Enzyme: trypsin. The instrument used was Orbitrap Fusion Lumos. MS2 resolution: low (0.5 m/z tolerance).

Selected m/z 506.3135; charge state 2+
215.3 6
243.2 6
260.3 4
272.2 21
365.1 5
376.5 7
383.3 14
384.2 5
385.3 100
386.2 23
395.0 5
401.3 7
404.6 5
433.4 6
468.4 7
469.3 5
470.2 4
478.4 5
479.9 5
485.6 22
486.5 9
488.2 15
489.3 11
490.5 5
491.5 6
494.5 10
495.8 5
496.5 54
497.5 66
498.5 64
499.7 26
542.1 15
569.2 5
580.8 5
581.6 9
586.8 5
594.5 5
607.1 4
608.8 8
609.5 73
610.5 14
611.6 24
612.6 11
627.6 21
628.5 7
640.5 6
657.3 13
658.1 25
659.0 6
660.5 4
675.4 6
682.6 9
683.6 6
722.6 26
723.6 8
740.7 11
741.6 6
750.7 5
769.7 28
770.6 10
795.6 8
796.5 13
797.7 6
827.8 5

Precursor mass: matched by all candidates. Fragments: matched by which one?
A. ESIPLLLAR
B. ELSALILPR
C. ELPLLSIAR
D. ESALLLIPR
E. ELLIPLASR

(B)
Ion types: b and y; matched: 2 for A, 10 for B, 3 for C, 8 for D and 6 for E.

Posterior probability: 0.99
Peak identities:
a2: 215.3
b2: 243.2
y2: 272.2
b4-H2O: 383.3
b4-H2O+i: 384.2
y3: 385.3
y3+i: 386.2
b4: 401.3
b5-H2O: 496.5
p-H2O^2: 497.5
y5-NH3: 594.5
b6-H2O: 609.5
b6-H2O+i: 610.5
y5: 611.6
y5+i: 612.6
b6: 627.6
b6+i: 628.5
y6: 682.6
b7-H2O: 722.6
b7-H2O+i: 723.6
b7: 740.7
b7+i: 741.6
y7: 769.7
y7+i: 770.6